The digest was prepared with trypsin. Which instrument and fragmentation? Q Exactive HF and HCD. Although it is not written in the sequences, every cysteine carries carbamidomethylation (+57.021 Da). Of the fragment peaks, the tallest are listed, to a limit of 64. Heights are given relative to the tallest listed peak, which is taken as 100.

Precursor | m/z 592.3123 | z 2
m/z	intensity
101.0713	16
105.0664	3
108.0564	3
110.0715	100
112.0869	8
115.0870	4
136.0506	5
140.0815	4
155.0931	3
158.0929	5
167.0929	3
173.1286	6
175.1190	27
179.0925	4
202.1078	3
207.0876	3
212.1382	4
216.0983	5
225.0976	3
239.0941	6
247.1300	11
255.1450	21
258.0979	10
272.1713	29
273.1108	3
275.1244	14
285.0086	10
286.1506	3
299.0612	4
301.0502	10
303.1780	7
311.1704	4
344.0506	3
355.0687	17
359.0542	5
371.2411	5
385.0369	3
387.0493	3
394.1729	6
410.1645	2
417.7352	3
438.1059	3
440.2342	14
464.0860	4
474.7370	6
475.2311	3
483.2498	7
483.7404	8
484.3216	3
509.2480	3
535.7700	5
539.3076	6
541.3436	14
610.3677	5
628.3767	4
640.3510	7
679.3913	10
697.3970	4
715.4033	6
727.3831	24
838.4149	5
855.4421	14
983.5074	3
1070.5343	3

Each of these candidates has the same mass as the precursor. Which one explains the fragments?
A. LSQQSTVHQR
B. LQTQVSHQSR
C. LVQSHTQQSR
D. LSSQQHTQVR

(A)

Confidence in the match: secure, 99%
Marked peaks: 175.1190 (y1 +R), 303.1780 (y2 +Q), 440.2342 (y3 +H), 539.3076 (y4 +V), 640.3510 (y5 +T), 727.3831 (y6 +S), 855.4421 (y7 +Q), 983.5074 (y8 +Q), 1070.5343 (y9 +S), 535.7700 (y9²⁺), 158.0929 (y1-NH3), 286.1506 (y2-NH3), 838.4149 (y7-NH3), 483.2498 (y8-H2O²⁺), 483.7404 (y8-NH3²⁺), 311.1704 (b3-H2O), 173.1286 (a2), 216.0983 (SQ internal), 101.0713 (Q immonium), 110.0715 (H immonium), 112.0869 (R-NH3 immonium)